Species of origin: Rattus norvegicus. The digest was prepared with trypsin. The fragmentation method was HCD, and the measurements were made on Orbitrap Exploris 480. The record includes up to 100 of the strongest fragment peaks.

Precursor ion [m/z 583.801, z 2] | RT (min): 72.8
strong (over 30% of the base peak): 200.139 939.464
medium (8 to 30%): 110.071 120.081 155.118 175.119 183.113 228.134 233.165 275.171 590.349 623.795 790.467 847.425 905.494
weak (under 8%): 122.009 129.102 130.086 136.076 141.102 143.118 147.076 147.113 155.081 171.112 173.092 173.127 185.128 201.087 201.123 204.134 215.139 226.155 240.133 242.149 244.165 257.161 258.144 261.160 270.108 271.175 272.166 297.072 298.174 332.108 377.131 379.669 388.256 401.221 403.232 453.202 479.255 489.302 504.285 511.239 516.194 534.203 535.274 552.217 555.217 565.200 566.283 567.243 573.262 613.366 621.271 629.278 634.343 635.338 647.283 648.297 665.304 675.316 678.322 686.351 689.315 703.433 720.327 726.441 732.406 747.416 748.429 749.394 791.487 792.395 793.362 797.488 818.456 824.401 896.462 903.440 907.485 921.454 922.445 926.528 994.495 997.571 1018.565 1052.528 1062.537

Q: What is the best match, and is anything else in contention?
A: NIC(mmts)SLTTIQK
Confidence in the match: 99%
Not ruled out: n/a

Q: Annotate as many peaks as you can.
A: {"y1-H2O": 129.102, "y1-NH3": 130.086, "y1": 147.113, "int(SL-CO)": 173.127, "int(SL-H2O)": 183.113, "a2": 200.139, "int(SL)": 201.123, "int(LT)": 215.139, "b2": 228.134, "int(IQ)": 242.149, "y2-H2O": 257.161, "y2-NH3": 258.144, "y2": 275.171, "b3": 377.131, "y3": 388.256, "y4": 489.302, "y5": 590.349, "y6": 703.433, "y7": 790.467, "y8-H2O": 921.454, "y8-NH3": 922.445, "y8": 939.464}
Probable co-eluting peptide: FLSAIVSSVDK, charge 2, m/z 583.33; its peaks: b2 261.160, y5 535.274, y6 634.343, y8 818.456, y9 905.494